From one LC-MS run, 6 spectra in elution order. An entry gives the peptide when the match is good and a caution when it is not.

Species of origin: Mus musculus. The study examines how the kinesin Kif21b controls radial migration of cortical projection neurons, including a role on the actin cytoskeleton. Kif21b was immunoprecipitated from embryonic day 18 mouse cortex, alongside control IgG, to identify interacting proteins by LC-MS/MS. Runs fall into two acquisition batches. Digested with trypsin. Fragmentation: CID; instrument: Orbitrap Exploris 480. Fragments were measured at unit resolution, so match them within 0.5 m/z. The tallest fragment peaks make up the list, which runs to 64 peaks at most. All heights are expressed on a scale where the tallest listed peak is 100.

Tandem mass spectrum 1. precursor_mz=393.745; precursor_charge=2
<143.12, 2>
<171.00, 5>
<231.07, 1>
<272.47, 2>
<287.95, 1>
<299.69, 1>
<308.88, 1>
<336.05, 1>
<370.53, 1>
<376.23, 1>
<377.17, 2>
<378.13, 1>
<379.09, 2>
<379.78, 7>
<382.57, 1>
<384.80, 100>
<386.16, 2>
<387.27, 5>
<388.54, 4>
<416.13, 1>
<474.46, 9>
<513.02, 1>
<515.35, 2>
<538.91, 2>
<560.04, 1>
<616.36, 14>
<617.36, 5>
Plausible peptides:
1. IGTAAVVR (40%)
2. VAQSILR (15%)
More than one peptide fits the precursor and some of the fragments.
Fragment matches, taking the likeliest candidate:
* 515.35 = y5
* 616.36 = y6
* 171.00 = b2
* 384.80 = precursor-H2O^2+
* 617.36 = y6 M+1

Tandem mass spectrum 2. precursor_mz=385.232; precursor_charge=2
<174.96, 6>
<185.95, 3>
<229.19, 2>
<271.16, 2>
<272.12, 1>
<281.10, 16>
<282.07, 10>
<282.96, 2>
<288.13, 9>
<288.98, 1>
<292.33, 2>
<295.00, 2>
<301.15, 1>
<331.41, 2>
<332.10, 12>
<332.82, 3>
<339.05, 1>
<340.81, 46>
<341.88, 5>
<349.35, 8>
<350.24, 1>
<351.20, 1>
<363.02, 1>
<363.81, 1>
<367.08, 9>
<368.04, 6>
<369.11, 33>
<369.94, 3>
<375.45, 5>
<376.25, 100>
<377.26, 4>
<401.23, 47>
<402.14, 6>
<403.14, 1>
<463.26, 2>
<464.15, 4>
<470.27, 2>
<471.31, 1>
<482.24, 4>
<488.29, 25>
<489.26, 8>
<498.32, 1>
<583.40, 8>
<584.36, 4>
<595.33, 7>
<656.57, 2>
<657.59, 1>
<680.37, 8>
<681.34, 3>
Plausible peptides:
1. SSILPPR (99%)
PTMs: none; Molecular formula: C34H60N10O10; Theoretical neutral mass: 768.4494 Da; Bond coverage: 2 of 6
Fragment matches:
* 369.11 = y3
* 482.24 = y4
* 288.13 = b3
* 401.23 = b4
* 376.25 = precursor-H2O^2+
* 369.94 = y3 M+1
* 402.14 = b4 M+1

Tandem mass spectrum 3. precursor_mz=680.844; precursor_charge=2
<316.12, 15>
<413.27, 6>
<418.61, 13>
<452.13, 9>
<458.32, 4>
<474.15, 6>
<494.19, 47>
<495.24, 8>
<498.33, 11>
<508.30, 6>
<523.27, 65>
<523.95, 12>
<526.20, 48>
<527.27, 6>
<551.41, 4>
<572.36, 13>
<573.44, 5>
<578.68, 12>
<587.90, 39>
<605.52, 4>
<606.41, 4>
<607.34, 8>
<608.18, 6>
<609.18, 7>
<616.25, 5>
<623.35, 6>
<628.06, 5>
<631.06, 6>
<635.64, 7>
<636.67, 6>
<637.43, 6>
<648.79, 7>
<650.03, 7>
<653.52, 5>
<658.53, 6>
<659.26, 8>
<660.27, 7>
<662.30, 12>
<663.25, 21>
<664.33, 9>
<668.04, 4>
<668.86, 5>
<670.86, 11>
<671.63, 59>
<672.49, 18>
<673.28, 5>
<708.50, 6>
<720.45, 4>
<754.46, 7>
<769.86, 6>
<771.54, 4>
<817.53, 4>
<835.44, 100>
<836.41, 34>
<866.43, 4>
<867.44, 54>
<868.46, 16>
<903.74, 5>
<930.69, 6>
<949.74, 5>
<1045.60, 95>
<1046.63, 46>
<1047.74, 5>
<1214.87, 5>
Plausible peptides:
1. GEEPLPMLPSYK (99%)
PTMs: none; Molecular formula: C62H97N13O19S; Theoretical neutral mass: 1359.6744 Da; Bond coverage: 7 of 11
Fragment matches:
* 494.19 = y4
* 607.34 = y5
* 835.44 = y7
* 418.61 = y7^2+
* 1045.60 = y9
* 523.27 = y9^2+
* 587.90 = y10^2+
* 316.12 = b3
* 413.27 = b4
* 526.20 = b5
* 623.35 = b6
* 754.46 = b7
* 867.44 = b8
* 720.45 = y6-H2O
* 817.53 = y7-H2O
* 508.30 = b5-H2O
* 498.33 = a5
* 671.63 = precursor-H2O^2+
* 495.24 = y4 M+1
* 527.27 = b5 M+1
* 836.41 = y7 M+1
* 868.46 = b8 M+1
* 1046.63 = y9 M+1

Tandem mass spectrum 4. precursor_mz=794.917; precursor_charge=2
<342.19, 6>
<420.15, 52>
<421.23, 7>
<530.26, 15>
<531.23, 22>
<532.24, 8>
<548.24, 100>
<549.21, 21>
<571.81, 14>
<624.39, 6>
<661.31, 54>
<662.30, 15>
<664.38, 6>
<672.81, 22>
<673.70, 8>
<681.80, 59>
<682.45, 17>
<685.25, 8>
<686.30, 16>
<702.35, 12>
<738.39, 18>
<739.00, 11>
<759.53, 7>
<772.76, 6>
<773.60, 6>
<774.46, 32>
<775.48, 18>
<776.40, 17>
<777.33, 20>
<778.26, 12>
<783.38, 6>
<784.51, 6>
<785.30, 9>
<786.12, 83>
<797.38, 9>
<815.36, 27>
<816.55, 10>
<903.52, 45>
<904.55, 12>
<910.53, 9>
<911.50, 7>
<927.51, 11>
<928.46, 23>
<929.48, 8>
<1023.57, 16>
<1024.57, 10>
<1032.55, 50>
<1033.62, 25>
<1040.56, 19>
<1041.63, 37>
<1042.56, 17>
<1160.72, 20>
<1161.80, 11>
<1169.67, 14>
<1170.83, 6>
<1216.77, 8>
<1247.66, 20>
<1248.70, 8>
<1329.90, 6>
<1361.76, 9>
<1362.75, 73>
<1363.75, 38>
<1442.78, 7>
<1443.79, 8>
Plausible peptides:
1. LIN[+0.9840]SQEELIQC[+57.0215]LK (98%)
PTMs: deamidation on N3 and carbamidomethylation on C11; Molecular formula: C68H117N17O24S; Theoretical neutral mass: 1587.8178 Da; Bond coverage: 11 of 12
Fragment matches:
* 420.15 = y3
* 548.24 = y4
* 661.31 = y5
* 774.46 = y6
* 903.52 = y7
* 1032.55 = y8
* 1160.72 = y9
* 1247.66 = y10
* 624.39 = y10^2+
* 1362.75 = y11
* 681.80 = y11^2+
* 738.39 = y12^2+
* 342.19 = b3
* 686.30 = b6
* 815.36 = b7
* 928.46 = b8
* 1041.63 = b9
* 1169.67 = b10
* 1442.78 = b12
* 530.26 = y4-H2O
* 531.23 = y4-NH3
* 571.81 = y9-H2O^2+
* 672.81 = y11-H2O^2+
* 797.38 = b7-H2O
* 910.53 = b8-H2O
* 1023.57 = b9-H2O
* 786.12 = precursor-H2O^2+
* 421.23 = y3 M+1
* 532.24 = y4-NH3 M+1
* 549.21 = y4 M+1
* 662.30 = y5 M+1
* 775.48 = y6 M+1
* 816.55 = b7 M+1
* 904.55 = y7 M+1
* 929.48 = b8 M+1
* 1033.62 = y8 M+1
* 1042.56 = b9 M+1
* 1161.80 = y9 M+1
* 1170.83 = b10 M+1
* 1248.70 = y10 M+1
* 1363.75 = y11 M+1
* 1443.79 = b12 M+1

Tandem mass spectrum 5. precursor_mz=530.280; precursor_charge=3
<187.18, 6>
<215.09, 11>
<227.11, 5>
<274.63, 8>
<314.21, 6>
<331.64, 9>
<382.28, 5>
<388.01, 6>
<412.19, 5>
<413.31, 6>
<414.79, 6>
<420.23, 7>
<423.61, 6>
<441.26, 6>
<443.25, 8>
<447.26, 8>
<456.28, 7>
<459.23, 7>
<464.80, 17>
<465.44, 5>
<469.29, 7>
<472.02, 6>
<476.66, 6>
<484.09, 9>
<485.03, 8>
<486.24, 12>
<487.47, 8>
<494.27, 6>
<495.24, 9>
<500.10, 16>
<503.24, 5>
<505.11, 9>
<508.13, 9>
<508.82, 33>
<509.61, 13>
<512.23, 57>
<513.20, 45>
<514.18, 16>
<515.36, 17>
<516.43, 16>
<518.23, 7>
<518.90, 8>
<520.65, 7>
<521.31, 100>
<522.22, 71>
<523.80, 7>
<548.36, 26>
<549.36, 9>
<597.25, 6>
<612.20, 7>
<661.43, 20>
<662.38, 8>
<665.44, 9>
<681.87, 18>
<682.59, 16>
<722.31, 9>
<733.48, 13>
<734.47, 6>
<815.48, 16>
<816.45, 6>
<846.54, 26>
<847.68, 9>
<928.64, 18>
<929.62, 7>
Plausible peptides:
1. LIN[+0.9840]SQEELIQC[+57.0215]LK (65%)
2. LINSQ[+0.9840]EELIQC[+57.0215]LK (25%)
The site of the modification is ambiguous.
Fragment matches, taking the likeliest candidate:
* 420.23 = y3
* 548.36 = y4
* 661.43 = y5
* 388.01 = y6^2+
* 681.87 = y11^2+
* 227.11 = b2
* 815.48 = b7
* 928.64 = b8
* 464.80 = b8^2+
* 521.31 = b9^2+
* 665.44 = b11^2+
* 722.31 = b12^2+
* 412.19 = b4-NH3
* 512.23 = b9-H2O^2+
* 314.21 = a3
* 549.36 = y4 M+1
* 662.38 = y5 M+1
* 816.45 = b7 M+1
* 929.62 = b8 M+1

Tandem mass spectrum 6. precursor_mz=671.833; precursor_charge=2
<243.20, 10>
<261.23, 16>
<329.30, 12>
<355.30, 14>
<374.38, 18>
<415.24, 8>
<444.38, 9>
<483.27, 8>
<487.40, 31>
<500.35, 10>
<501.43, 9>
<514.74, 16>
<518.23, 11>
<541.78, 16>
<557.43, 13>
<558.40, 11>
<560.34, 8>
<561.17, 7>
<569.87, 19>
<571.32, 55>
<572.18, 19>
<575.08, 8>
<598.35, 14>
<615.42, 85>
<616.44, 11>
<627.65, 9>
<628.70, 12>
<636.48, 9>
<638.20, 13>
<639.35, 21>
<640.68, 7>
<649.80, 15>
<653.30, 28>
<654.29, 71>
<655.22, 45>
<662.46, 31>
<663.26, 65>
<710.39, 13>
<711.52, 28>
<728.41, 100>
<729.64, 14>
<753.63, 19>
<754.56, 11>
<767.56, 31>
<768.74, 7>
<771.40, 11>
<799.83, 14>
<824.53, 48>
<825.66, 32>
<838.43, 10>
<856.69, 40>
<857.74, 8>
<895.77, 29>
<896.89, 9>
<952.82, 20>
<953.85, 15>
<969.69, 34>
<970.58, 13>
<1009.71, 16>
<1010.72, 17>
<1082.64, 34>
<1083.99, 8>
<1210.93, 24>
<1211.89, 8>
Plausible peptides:
1. AGDGNEAIGALIQN (99%)
PTMs: none; Molecular formula: C55H91N17O22; Theoretical neutral mass: 1341.6525 Da; Bond coverage: 6 of 13
Fragment matches:
* 261.23 = y2
* 374.38 = y3
* 487.40 = y4
* 799.83 = y8
* 415.24 = b5
* 856.69 = b10
* 969.69 = b11
* 1082.64 = b12
* 1210.93 = b13
* 243.20 = y2-H2O
* 710.39 = b8-H2O
* 767.56 = b9-H2O
* 838.43 = b10-H2O
* 598.35 = b7-NH3 or y6-NH3
* 615.42 = y6 or b7
* 711.52 = b8-NH3 or y7-NH3
* 728.41 = b8 or y7
* 663.26 = precursor-H2O^2+
* 768.74 = b9-H2O M+1
* 857.74 = b10 M+1
* 970.58 = b11 M+1
* 1211.89 = b13 M+1